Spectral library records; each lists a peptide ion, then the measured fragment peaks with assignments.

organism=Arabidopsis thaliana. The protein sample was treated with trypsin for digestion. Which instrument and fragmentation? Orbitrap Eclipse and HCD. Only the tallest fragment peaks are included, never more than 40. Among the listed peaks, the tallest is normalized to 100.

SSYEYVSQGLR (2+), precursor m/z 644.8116
89.4432; 4%
102.0554; 5% "immonium E"
105.0727; 5%
106.9979; 6%
112.0861; 6% "immonium R-NH3"
120.3111; 6%
125.2607; 6%
131.1859; 7%
136.0750; 86% "immonium Y"
137.0801; 6% "immonium Y iso1"
138.1912; 7%
147.0755; 9% "a2"
175.0706; 9% "b2"
175.1182; 43% "y1"
197.8592; 7%
265.1176; 21% "int(YE-CO)"
293.1125; 31% "int(YE)"
320.1232; 28% "b3-H2O"
345.2252; 18% "y3"
410.0291; 11%
456.1771; 14% "int(YEY)"
467.1772; 12% "b4"
473.2850; 16% "y4"
560.3144; 61% "y5"
579.7516; 21%
635.2581; 18%
659.3833; 53% "y6"
822.4450; 100% "y7"
951.4882; 55% "y8"
1113.4333; 17%
1114.5488; 15% "y9"
Conf.: 0.99